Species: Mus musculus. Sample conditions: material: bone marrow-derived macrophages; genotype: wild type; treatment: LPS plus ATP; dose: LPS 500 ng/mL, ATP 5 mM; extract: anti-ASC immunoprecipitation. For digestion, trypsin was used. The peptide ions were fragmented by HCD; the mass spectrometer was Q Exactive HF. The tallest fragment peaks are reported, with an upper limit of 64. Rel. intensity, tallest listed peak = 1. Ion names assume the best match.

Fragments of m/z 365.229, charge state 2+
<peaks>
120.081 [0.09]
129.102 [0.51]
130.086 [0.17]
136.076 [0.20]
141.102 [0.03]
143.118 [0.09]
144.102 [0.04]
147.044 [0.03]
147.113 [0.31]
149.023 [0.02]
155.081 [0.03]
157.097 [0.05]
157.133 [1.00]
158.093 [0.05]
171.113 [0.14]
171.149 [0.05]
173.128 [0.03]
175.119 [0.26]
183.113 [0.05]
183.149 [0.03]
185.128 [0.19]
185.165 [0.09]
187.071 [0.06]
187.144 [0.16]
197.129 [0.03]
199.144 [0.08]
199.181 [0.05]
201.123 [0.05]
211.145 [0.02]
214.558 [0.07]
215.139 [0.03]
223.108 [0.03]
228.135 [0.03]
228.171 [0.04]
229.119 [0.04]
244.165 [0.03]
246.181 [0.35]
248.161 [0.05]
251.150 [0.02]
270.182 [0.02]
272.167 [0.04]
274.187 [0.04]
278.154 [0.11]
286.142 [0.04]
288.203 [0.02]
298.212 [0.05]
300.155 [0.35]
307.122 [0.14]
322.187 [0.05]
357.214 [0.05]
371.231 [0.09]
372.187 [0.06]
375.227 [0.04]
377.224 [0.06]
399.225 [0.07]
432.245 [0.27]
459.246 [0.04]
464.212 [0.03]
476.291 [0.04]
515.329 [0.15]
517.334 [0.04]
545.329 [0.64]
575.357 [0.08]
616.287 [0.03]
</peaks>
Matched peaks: 147.113 (y1 +K), 246.181 (y2 +V), 375.227 (y3 +E), 432.245 (y4 +G), 545.329 (y5 +L), 185.128 (b2 +AI), 298.212 (b3 +L), 129.102 (y1-H2O), 130.086 (y1-NH3), 228.171 (y2-H2O), 357.214 (y3-H2O), 157.133 (a2), 143.118 (int LG-CO), 171.113 (int LG), 187.071 (int GE), 201.123 (int EV-CO), 229.119 (int EV), 286.142 (int GEV), 300.155 (int LGE), 399.225 (int LGEV)
Call: AILGEVK
Confidence in the match: 0.90
Mods: none
Monoisotopic mass: 728.4432 Da
Share of listed intensity explained: 62%
Cleavages seen: 5 of 6
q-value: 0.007
From protein: Elongation factor 1-gamma (Eef1g, Q9D8N0)
Observed mass: 728.443 Da